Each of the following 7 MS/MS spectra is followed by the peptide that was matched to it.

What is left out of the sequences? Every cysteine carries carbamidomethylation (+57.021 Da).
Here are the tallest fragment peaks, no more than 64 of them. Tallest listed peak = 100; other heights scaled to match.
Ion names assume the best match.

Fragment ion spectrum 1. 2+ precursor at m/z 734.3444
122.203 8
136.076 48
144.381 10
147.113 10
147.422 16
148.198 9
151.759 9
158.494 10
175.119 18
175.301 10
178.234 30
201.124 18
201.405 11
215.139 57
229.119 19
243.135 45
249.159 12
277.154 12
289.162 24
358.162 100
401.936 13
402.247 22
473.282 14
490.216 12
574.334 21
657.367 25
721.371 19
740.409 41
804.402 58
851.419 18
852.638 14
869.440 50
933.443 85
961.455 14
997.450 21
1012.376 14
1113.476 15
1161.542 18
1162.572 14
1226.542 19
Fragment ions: 175.12 y1; 289.16 y2; 402.25 y3; 473.28 y4; 574.33 y5; 721.37 y6; 997.45 y8; 243.14 b2; 358.16 b3; 657.37 y6-CH4SO; 804.40 y7-CH4SO; 933.44 y8-CH4SO; 490.22 y8-H2O 2+; 215.14 a2
Interpretation: LEDLEM[+15.9949]M[+15.9949]TALNR
Confidence in the match: very high, 99%
Calculated monoisotopic mass: 1466.6745 Da
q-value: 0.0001

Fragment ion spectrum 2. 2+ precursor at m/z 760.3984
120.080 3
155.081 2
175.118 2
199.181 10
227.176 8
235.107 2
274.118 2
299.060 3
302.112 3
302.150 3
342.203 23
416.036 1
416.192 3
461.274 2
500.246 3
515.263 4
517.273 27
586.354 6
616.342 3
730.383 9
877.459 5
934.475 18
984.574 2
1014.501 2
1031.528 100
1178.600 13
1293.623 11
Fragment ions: 175.12 y1; 517.27 y5; 616.34 y6; 730.38 y7; 877.46 y8; 934.48 y9; 1031.53 y10; 1178.60 y11; 1293.62 y12; 227.18 b2; 342.20 b3; 500.25 y5-NH3; 1014.50 y10-NH3; 199.18 a2; 155.08 internal PG; 302.15 internal FPG; 416.19 internal PGFN; 515.26 internal PGFNV; 120.08 immonium F
Interpretation: ILDFPGFNVPASSR
Confidence in the match: very high, 99%
Calculated monoisotopic mass: 1518.7831 Da
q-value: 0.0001

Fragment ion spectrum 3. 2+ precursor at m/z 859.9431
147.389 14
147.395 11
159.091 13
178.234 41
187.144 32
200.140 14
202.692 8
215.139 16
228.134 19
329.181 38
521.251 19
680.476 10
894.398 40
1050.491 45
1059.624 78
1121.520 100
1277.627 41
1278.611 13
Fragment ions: 521.25 y5; 894.40 y8; 1050.49 y10; 1121.52 y11; 1277.63 y13; 215.14 b2; 329.18 b3; 187.14 a2; 200.14 internal LN-CO; 228.13 internal LN
Interpretation: TLNLGVAGVNCVTESGK
Confidence in the match: high, 90%
Calculated monoisotopic mass: 1717.8669 Da
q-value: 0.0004
Organism: Trichoplusia ni

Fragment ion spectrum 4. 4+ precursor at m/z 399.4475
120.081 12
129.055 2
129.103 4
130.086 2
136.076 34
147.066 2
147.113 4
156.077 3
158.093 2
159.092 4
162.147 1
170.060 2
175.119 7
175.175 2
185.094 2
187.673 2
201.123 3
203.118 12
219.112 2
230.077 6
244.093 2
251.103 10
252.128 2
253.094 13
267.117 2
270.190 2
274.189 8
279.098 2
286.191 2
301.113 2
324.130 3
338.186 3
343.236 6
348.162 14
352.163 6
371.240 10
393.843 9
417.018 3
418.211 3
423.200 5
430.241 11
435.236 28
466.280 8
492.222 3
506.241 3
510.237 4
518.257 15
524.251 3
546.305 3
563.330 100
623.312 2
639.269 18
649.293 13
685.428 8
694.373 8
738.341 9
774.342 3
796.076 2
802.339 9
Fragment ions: 147.11 y1; 466.28 y3; 563.33 y4; 694.37 y5; 352.16 b3; 423.20 b4; 510.24 b5; 623.31 b6; 738.34 b7; 129.10 y1-H2O; 130.09 y1-NH3; 286.19 y2-NH3; 546.31 y4-NH3; 492.22 b5-H2O; 201.12 internal SL; 251.10 internal DY-CO; 253.09 internal DH; 279.10 internal DY; 324.13 internal DHA; 136.08 immonium Y
Interpretation: VDHASLDYMPYRK
Confidence in the match: very high, 99%
Calculated monoisotopic mass: 1593.7610 Da
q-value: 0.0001
Organism: Trichoplusia ni

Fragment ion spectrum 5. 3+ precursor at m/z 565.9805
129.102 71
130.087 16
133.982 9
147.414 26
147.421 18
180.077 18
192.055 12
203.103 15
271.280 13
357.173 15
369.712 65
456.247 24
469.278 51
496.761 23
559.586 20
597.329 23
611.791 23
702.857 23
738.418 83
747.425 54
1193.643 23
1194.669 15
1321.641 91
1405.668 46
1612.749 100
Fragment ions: 469.28 y4; 738.42 y7; 369.71 y7 2+; 1193.64 y11; 597.33 y11 2+; 747.43 y14 2+; 203.10 b2; 129.10 y1-H2O; 130.09 y1-NH3; 357.17 b4-H2O; 456.25 internal KPTE
Interpretation: TTTAKPTEKPTAPPQK
Confidence in the match: high, 90%
Calculated monoisotopic mass: 1694.9203 Da
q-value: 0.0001

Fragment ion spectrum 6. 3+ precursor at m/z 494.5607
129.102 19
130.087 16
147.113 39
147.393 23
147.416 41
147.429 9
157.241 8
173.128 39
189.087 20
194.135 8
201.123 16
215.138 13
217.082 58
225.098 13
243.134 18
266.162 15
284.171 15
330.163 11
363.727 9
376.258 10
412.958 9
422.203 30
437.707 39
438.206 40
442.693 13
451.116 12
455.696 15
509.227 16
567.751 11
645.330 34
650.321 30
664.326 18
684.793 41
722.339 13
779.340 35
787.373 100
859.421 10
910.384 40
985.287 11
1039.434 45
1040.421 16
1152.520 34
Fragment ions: 147.11 y1; 284.17 y2; 664.33 y5; 779.34 y6; 910.38 y7; 455.70 y7 2+; 1039.43 y8; 1152.52 y9; 684.79 y11 2+; 201.12 b2; 330.16 b3; 129.10 y1-H2O; 130.09 y1-NH3; 266.16 y2-H2O; 567.75 y9-H2O 2+; 173.13 a2
Interpretation: ISELEMDHNEHK
Confidence in the match: very high, 99%
Calculated monoisotopic mass: 1480.6616 Da
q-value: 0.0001
Organism: Trichoplusia ni

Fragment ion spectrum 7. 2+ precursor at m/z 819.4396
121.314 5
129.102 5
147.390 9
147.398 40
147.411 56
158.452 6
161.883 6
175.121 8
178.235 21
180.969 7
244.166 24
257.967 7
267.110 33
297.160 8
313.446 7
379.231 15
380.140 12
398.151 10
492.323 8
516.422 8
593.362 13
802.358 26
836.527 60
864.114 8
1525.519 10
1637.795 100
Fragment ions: 244.17 y2; 836.53 y8; 267.11 b2; 398.15 b3; 802.36 b6; 129.10 y1-H2O; 380.14 b3-H2O; 492.32 internal PPALL
Interpretation: HEMIYQPPALLTPK
Confidence in the match: high, 90%
Calculated monoisotopic mass: 1636.8647 Da
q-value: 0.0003
Organism: Trichoplusia ni

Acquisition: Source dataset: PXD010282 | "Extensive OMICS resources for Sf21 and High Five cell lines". Organisms in this study: Spodoptera frugiperda and Trichoplusia ni. The digestion used trypsin. Processing: isotope clusters collapsed and converted to charge 1; other peaks left as measured.